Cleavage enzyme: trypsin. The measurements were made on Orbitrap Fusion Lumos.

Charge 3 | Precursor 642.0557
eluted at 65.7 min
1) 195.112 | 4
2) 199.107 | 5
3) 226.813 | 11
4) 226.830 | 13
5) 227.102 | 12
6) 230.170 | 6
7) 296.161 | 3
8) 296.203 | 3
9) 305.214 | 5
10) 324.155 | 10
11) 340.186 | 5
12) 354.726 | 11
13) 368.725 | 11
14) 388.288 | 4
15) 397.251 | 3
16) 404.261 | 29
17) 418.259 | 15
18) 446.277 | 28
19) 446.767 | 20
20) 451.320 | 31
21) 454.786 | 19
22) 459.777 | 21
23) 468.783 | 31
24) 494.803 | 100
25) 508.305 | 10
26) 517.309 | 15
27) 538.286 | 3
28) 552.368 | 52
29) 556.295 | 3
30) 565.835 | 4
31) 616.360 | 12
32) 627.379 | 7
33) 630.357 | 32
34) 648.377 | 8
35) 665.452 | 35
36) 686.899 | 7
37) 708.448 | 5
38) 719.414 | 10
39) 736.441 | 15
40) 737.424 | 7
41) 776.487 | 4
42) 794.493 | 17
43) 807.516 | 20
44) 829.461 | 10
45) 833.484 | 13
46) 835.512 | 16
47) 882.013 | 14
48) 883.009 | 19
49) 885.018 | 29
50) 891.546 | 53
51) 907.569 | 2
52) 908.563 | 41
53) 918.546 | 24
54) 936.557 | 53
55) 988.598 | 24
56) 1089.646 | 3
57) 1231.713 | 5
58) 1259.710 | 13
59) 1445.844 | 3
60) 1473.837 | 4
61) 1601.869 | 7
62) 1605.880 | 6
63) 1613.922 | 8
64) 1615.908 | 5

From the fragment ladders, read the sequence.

The neutral mass of the precursor (m/z 642.0557, 3+) is 1923.145 Da.

y series from the C-terminal end, starting value H2O + H+ (19.018):
y1 451.320: +432.302 = K(+304.21)
y2 552.368: +101.048 = T
y3 665.452: +113.084 = L/I
y4 794.493: +129.041 = E
y5 891.546: +97.053 = P
y6 988.598: +97.052 = P
y7 1089.646: +101.048 = T
From: last y ion; to: whole peptide (MH+); difference: 834.51 = a gap, not read here

b series from the N-terminal end, starting value H+ (1.007):
b ion 736.441: +735.434 = a gap, not read here
b ion 835.512: +99.071 = V
b ion 936.557: +101.045 = T
b ion 1259.710: +323.153 = perhaps H + W (order unknown)
b ion 1473.837: +214.127 = perhaps L/I + T (order unknown)
From the final b ion to the full peptide (MH+, water subtracted): 432.30 = K(+304.21)

That gives <735.434>VTPPELTK[+304.2071]; these steps do not settle the rest. Any L could be I.

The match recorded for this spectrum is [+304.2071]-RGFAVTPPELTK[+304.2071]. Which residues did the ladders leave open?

The gap of 735.434 is [+304.2071]-RGFA, calculated 735.435.
Its calculated mass is 1923.144 Da, and the precursor gives 1923.145.

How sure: 99%
Peaks accounted for:
451.320  y1
552.368  y2
665.452  y3
794.493  y4
891.546  y5
446.277  y5(2+)
988.598  y6
494.803  y6(2+)
1089.646  y7
736.441  b4
368.725  b4(2+)
835.512  b5
418.259  b5(2+)
936.557  b6
468.783  b6(2+)
517.309  b7(2+)
565.835  b8(2+)
1259.710  b9
630.357  b9(2+)
686.899  b10(2+)
1473.837  b11
737.424  b11(2+)
776.487  y4-H2O
1445.844  y11-H2O
648.377  b3-NH3
719.414  b4-NH3
918.546  b6-H2O
459.777  b6-H2O(2+)
508.305  b7-H2O(2+)
708.448  a4
807.516  a5
908.563  a6
1231.713  a9
195.112  int PP
199.107  int TP
227.102  int PE
296.161  int TPP
324.155  int PPE
340.186  int PEL
538.286  int PPELT
305.214  cleaved tag